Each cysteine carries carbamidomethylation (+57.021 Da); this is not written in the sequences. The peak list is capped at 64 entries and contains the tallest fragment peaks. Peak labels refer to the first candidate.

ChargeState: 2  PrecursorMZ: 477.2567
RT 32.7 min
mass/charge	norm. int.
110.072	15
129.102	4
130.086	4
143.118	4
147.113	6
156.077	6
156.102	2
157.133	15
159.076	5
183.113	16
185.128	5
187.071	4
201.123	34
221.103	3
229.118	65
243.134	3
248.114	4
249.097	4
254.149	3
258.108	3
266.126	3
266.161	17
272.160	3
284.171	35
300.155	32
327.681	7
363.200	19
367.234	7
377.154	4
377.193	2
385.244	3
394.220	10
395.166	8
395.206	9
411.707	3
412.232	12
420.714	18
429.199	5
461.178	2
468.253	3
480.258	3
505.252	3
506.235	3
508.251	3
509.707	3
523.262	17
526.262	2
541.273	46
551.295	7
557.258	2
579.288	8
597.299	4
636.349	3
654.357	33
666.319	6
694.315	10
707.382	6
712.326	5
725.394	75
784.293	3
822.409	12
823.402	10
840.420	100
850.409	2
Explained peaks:
* 147.113 = y1 +K
* 284.171 = y2 +H
* 412.232 = y3 +Q
* 541.273 = y4 +E
* 654.357 = y5 +I
* 327.681 = y5++
* 725.394 = y6 +A
* 363.200 = y6++
* 840.420 = y7 +D
* 420.714 = y7++
* 229.118 = b2 +ID
* 300.155 = b3 +A
* 129.102 = y1-H2O
* 130.086 = y1-NH3
* 266.161 = y2-H2O
* 394.220 = y3-H2O
* 395.206 = y3-NH3
* 523.262 = y4-H2O
* 636.349 = y5-H2O
* 707.382 = y6-H2O
* 822.409 = y7-H2O
* 823.402 = y7-NH3
* 411.707 = y7-H2O++
* 201.123 = a2
* 272.160 = a3
* 468.253 = prec-H2O++
* 157.133 = internal-AI-CO
* 159.076 = internal-DA-CO
* 185.128 = internal-AI
* 187.071 = internal-DA
* 243.134 = internal-IE
* 258.108 = internal-EQ
* 266.126 = internal-QH
* 377.154 = internal-EQH-H2O
* 395.166 = internal-EQH
* 429.199 = internal-DAIE
* 508.251 = internal-IEQH
* 110.072 = imm. H
Best hit: IDAIEQHK
Match probability: 99%
Precursor error: +1.1 ppm
Explained intensity: 85%
From protein: Ceramide transfer protein (CERT1, Q9Y5P4)
Residues the ladder does not order: none

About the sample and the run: The specimen is from Homo sapiens. Peptides were fragmented with HCD.